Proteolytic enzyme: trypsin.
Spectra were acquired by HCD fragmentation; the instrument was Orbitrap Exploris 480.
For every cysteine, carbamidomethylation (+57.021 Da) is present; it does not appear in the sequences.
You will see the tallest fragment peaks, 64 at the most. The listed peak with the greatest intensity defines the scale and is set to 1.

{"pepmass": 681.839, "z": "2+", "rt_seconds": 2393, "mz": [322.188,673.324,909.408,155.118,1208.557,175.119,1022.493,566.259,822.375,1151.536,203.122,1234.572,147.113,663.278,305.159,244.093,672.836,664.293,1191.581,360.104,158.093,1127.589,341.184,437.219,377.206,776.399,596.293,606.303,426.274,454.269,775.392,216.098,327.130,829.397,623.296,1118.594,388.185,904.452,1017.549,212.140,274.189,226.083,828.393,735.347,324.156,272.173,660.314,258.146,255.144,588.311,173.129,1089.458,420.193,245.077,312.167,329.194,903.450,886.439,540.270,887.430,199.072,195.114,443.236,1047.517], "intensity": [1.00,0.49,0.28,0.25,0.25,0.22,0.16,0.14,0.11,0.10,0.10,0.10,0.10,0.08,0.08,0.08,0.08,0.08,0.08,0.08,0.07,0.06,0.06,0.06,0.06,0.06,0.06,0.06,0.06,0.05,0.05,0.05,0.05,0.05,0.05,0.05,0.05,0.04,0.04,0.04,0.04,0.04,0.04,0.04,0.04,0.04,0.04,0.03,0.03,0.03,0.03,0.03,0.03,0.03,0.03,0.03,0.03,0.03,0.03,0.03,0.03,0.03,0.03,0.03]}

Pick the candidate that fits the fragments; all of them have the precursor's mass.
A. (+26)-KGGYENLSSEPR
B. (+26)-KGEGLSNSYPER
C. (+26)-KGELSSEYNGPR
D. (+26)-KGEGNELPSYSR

C ((+26)-KGELSSEYNGPR). Matching b and y ions: 6 for A, 7 for B, 15 for C and 7 for D.

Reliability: 90%
Fragment assignments:
m/z 175.119: y1
m/z 272.173: y2
m/z 329.194: y3
m/z 443.236: y4
m/z 606.303: y5
m/z 735.347: y6
m/z 822.375: y7
m/z 909.408: y8
m/z 1022.493: y9
m/z 1151.536: y10
m/z 1208.557: y11
m/z 155.118: b1
m/z 212.140: b2
m/z 341.184: b3
m/z 454.269: b4
m/z 158.093: y1-NH3
m/z 255.144: y2-NH3
m/z 312.167: y3-NH3
m/z 195.114: b2-NH3
m/z 324.156: b3-NH3
m/z 426.274: a4
m/z 672.836: precursor-H2O(2+)
m/z 673.324: precursor-NH3(2+)